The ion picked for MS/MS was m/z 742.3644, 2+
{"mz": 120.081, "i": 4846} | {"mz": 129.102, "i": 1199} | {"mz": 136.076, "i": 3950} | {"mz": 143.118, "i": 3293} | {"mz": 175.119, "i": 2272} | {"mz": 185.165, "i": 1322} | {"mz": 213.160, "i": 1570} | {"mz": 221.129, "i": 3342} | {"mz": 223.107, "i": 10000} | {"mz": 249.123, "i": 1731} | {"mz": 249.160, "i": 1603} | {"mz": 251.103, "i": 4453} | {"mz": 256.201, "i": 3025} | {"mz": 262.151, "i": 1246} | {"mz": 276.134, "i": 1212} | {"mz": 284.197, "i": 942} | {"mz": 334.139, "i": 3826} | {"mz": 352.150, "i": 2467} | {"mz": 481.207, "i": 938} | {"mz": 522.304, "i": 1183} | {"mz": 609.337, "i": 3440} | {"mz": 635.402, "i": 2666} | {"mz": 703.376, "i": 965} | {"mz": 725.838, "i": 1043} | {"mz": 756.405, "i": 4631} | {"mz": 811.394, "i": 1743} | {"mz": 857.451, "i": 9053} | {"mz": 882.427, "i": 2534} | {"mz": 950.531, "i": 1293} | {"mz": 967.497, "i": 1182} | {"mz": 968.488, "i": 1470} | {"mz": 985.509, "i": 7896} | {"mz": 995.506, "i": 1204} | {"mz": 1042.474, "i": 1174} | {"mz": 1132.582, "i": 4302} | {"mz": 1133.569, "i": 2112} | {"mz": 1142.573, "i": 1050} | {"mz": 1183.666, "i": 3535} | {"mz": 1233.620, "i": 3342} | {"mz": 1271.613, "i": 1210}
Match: SYTFQTFSFLSR
Confidence: confident
Alternative assignments: nothing close
Modified residues: none; Molecular formula: C70H98N16O20; Precursor mass error: -0.1 ppm; Explained intensity: 70%; Cleavages seen: 9 of 11; Protein match: Deoxyguanosine kinase, mitochondrial (DGUOK, Q16854); Location: 107-118; Taxon: Homo sapiens; Order not fixed by the main ion series: S1-Y2, F9-L10
Matched peaks: a2 at 223.107 | y7 at 857.451 | y8 at 985.509 | imm(F) at 120.081 | y6 at 756.405 | b2 at 251.103 | y9 at 1132.582 | imm(Y) at 136.076 | b3-H2O at 334.139 | y5 at 609.337 | TF-CO internal at 221.129 | y10 at 1233.620 | b3 at 352.150 | y1 at 175.119 | TF internal at 249.123 | y8-NH3 at 968.488 | y2 at 262.151 | FQ internal at 276.134 | y4 at 522.304 | y8-H2O at 967.497 | b4-H2O at 481.207

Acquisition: In terms of species, the sample is from Homo sapiens. Sample conditions: run type: fraction series; strain: Hep3B; material: cells; health: hepatocellular carcinoma; method: Q Exactive, data-dependent LC-MS/MS; fraction: fraction 19. Method used for fragmentation: HCD.